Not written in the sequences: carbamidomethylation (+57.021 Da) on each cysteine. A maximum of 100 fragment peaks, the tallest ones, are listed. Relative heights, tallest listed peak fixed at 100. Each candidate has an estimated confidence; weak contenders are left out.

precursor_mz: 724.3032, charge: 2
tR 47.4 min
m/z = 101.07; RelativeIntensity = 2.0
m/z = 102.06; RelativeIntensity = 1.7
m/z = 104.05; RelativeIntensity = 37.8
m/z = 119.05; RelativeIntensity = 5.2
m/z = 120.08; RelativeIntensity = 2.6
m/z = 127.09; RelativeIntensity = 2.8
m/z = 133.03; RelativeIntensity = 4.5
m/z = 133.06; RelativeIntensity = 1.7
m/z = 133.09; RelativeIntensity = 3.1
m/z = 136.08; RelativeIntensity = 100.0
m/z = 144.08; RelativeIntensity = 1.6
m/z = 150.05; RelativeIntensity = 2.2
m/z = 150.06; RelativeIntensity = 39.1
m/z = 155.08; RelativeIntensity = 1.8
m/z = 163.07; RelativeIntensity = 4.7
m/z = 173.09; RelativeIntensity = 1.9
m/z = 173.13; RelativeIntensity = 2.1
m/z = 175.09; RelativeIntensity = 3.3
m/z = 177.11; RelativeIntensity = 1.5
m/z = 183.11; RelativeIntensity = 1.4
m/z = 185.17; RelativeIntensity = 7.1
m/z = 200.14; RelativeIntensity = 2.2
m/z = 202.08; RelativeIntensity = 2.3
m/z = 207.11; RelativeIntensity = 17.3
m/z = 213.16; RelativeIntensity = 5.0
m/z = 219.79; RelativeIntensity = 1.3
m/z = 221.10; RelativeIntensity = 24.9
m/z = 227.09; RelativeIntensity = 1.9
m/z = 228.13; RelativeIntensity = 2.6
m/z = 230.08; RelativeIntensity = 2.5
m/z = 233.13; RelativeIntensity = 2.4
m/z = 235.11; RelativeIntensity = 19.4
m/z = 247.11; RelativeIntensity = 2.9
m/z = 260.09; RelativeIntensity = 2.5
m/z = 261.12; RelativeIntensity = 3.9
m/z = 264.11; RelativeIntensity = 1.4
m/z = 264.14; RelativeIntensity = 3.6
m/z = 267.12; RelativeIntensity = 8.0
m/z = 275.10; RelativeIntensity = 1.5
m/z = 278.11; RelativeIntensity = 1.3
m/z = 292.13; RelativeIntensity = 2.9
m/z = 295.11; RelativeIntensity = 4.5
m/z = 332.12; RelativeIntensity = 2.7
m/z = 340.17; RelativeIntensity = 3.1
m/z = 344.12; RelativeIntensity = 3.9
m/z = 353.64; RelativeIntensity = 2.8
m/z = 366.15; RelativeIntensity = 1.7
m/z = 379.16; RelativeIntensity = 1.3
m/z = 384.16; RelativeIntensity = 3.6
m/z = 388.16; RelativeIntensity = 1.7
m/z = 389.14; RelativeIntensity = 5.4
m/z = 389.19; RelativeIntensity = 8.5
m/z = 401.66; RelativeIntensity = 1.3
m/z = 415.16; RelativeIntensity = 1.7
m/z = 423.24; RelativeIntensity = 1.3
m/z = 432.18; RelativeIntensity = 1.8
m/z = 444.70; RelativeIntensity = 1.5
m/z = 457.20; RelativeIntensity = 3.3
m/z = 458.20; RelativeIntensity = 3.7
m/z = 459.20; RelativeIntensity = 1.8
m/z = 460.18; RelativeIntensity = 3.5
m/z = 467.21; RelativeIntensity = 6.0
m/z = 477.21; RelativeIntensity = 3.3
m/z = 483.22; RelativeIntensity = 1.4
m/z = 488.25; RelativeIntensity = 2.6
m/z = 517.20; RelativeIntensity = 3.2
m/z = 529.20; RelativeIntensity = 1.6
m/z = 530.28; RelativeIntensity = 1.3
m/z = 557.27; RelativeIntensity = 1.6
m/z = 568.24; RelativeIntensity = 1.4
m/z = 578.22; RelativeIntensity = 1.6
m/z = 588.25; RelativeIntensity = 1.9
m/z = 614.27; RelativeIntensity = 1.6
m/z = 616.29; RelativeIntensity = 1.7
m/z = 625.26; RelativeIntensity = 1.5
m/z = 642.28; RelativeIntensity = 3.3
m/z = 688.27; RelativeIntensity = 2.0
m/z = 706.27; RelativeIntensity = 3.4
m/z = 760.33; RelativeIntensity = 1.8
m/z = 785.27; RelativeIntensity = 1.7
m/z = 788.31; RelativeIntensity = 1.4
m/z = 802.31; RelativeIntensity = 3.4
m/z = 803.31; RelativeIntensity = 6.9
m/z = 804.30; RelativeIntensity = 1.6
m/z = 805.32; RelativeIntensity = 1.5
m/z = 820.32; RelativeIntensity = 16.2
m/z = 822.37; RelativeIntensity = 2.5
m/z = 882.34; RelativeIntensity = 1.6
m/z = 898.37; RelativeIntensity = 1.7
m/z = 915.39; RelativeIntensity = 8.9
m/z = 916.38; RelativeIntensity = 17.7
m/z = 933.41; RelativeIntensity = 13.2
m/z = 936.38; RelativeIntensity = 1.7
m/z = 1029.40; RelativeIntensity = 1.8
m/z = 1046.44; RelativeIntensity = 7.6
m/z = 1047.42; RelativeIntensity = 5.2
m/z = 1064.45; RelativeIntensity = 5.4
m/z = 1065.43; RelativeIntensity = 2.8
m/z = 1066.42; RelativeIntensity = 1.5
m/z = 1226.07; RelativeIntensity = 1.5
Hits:
#1 QYGGAGGDNLMYAM: 99%
PTMs: none
Molecular formula: C61H90N16O21S2
Theoretical neutral mass: 1446.5908 Da
Explained intensity: 71%
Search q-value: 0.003
Precursor neutral mass: 1446.592 Da
Cleavage: one end was not made by the enzyme
Residues whose order the peaks leave open: Q1-Y2, G3-A5, G6-D8
Labelled peaks:
ion	m/z
a_1	101.07
imm(M)	104.05
imm(Y)	136.08
y_1	150.06
internal-NL-CO	200.14
internal-DN-CO	202.08
internal-YA-CO	207.11
y_2	221.10
internal-NL	228.13
internal-DN	230.08
internal-YA	235.11
a_2	264.14
internal-MY-CO	267.12
b_2-NH3	275.10
internal-YGG	278.11
b_2	292.13
internal-MY	295.11
b_3-NH3	332.12
internal-GGDN	344.12
y_3-H2O	366.15
y_3	384.16
b_4-H2O	388.16
b_4-NH3	389.14
b_5-H2O	459.20
b_5-NH3	460.18
b_5	477.21
b_6-NH3	517.20
b_8-H2O	688.27
b_8	706.27
b_9-H2O	802.31
b_9	820.32
b_10-H2O	915.39
b_10-NH3	916.38
b_10	933.41
b_11-H2O	1046.44
b_11-NH3	1047.42
b_11	1064.45

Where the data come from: Proteins were cut into peptides with trypsin. Fragmentation was carried out by HCD, with Q Exactive HF as the instrument.